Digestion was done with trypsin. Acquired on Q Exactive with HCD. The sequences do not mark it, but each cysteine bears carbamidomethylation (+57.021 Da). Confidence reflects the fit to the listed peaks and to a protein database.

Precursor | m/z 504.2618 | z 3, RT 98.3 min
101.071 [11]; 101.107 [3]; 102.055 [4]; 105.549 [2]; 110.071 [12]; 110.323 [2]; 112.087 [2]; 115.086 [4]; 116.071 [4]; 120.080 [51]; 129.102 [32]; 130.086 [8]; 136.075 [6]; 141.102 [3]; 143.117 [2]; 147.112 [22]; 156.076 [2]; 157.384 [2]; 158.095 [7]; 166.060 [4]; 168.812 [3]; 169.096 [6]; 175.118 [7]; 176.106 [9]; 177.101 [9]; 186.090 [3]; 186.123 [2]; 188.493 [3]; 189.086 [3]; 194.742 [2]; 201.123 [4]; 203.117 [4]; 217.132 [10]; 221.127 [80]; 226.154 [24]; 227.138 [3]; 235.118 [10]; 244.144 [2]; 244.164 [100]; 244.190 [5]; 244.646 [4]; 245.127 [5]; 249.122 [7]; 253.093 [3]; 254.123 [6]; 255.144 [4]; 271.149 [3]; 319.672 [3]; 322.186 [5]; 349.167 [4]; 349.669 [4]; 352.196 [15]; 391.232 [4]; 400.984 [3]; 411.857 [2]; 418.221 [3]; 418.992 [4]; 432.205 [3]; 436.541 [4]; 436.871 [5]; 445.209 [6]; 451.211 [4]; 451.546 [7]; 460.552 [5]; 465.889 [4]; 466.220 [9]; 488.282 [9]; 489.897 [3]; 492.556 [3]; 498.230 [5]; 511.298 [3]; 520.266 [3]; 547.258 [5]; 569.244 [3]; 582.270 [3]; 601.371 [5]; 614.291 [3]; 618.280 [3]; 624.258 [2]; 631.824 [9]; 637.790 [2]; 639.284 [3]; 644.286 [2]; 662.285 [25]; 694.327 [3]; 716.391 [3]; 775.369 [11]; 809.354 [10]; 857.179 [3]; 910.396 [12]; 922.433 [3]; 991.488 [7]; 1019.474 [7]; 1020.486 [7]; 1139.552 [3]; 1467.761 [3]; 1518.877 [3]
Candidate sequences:
1. TFNRFEDLPFPK (0.99)
PTMs: none; Calculated mass: 1509.7616 Da; Precursor error: +1.3 ppm; Backbone bonds with an ion: 7 of 11; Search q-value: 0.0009
Annotated peaks: Imm-K = 101.107, Imm-E = 102.055, Imm-R-NH3 = 112.087, Imm-F = 120.080, y1-H2O = 129.102, y1-NH3 = 130.086, y1 = 147.112, internal PF-CO = 217.132, a2 = 221.127, y2-H2O = 226.154, y2-NH3 = 227.138, y2 = 244.164, y4^2+ = 244.646, internal PF = 245.127, b2 = 249.122, internal NR = 271.149, y3 = 391.232, internal FNR = 418.221, y4 = 488.282, internal NRFE = 547.258, y5 = 601.371, y10^2+ = 631.824, y6 = 716.391, b7 = 910.396